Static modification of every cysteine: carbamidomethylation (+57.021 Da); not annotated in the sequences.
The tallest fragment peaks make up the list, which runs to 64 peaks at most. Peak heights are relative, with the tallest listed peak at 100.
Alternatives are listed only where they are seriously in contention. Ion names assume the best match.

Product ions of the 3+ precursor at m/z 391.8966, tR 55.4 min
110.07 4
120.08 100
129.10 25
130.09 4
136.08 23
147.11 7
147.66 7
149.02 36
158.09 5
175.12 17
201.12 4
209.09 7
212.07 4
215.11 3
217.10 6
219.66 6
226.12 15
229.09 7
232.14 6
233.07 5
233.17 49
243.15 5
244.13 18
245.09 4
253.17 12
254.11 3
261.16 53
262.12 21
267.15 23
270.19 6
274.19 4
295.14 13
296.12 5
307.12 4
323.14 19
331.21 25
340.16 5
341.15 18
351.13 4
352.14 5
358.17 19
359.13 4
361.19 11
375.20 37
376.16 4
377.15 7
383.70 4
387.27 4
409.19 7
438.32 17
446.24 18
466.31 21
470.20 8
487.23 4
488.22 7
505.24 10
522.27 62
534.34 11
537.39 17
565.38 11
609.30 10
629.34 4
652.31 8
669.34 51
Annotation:
  136.08 Imm-Y
  158.09 y1-NH3+
  175.12 y1+
  215.11 y2-NH3+
  232.14 y2+
  253.17 b2-NH3+
  270.19 b2+
  274.19 b5-H2O++
  331.21 y3+
  438.32 a4+
  446.24 y4+
  466.31 b4+
  537.39 a5+
  565.38 b5+
  609.30 y5+
Peptide: IRPVVYDVGR (99%)
Modified residues: none
Elemental formula: C53H88N16O14
Monoisotopic mass: 1172.6666 Da
Precursor mass error: +1.2 ppm
Intensity explained: 21%
Cleavages seen: 7 of 9
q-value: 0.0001
Source protein: Putative cytochrome P450 135B1 (cyp135B1, P9WPM9)
Residues: 315-324
Protein's organism: Mycobacterium tuberculosis
Measured neutral mass: 1172.668 Da

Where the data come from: Organism: Mycobacterium tuberculosis H37Rv. Enzyme used for proteolysis: trypsin. The measurements were made on Orbitrap Eclipse.